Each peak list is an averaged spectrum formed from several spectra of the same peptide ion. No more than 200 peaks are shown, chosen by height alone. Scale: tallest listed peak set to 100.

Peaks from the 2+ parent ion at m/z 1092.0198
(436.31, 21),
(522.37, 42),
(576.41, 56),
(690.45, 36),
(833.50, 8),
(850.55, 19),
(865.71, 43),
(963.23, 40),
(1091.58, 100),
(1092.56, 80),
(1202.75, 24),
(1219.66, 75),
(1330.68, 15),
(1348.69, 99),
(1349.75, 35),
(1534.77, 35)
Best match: ELPGGPVNAEQSSLNNASQDR, fairly high, 90%
Modifications: none
Elemental formula: C88H143N29O36
Monoisotopic mass: 2182.0251 Da
Order not shown by the fragments: E1-G5, P6-A9, Q11-N15, A17-R21
Explained peaks:
- 436.31: b5-18
- 576.41: y5
- 690.45: y6
- 865.71: y16^2
- 1202.75: y11-17
- 1219.66: y11
- 1330.68: y12-18
- 1348.69: y12
- 1349.75: y12 isotope

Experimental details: Sample species: Zea mays. Fragmentation was carried out by HCD. Low-resolution MS/MS; allow 0.5 m/z on fragment masses.